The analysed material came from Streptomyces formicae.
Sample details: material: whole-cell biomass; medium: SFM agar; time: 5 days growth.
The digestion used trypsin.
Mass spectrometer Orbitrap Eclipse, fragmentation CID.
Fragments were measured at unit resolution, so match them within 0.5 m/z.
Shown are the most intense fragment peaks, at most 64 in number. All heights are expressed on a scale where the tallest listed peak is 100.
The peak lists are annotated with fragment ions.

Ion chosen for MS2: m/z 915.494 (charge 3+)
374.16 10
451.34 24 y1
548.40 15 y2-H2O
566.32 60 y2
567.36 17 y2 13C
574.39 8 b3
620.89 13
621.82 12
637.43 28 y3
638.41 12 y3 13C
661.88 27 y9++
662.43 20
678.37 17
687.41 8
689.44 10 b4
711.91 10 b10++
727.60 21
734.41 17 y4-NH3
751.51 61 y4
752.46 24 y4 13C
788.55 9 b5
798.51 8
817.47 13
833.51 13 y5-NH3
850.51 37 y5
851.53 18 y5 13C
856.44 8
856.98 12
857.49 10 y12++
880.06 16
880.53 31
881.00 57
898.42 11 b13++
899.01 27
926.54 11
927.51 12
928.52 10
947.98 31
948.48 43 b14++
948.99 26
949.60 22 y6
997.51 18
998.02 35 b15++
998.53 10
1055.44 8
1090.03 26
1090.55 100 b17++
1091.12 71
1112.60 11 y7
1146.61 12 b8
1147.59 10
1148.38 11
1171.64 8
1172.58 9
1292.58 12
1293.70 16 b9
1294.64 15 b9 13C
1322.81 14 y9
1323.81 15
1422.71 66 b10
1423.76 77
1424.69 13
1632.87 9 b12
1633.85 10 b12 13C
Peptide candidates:
1. [TMTpro]-LGVDVENDFEPIYVVNADK[TMTpro] - 99%
Molecular formula: C112[13C]14H196N24[15N]4O39 | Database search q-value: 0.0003 | Protein's organism: Streptomyces formicae